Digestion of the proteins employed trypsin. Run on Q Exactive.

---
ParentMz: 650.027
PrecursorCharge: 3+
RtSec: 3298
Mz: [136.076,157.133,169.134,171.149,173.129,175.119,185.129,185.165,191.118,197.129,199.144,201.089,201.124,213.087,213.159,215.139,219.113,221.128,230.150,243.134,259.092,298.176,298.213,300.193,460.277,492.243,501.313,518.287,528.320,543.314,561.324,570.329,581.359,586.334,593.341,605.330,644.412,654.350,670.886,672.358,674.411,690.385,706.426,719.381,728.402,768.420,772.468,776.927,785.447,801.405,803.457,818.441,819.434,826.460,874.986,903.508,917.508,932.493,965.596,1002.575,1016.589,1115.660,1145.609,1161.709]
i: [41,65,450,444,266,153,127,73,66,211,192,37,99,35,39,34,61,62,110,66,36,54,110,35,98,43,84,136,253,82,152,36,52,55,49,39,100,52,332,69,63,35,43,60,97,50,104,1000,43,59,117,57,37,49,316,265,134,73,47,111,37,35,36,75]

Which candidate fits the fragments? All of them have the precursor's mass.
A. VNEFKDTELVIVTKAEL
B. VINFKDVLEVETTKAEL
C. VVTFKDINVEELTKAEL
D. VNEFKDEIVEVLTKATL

C, that is, VVTFKDINVEELTKAEL.

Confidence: 0.99
Peak identities: 171.149 = a(2); 199.144 = b(2); 243.134 = y(2)-H2O; 300.193 = b(3); 460.277 = y(4); 492.243 = internal TFKD; 543.314 = y(5)-H2O; 561.324 = y(5); 674.411 = y(6); 690.385 = b(6); 785.447 = b(7)-H2O; 803.457 = b(7); 917.508 = b(8); 932.493 = y(8); 1016.589 = b(9); 1145.609 = b(10)
Apparently also in the isolation window: LALVMQGSLLVR, 2+, precursor 650.39. Ions: 175.119 = y(1); 185.129 = b(2); 298.213 = b(3); 528.320 = b(5); 644.412 = y(6); 772.468 = y(7); 903.508 = y(8); 1002.575 = y(9); 1115.660 = y(10)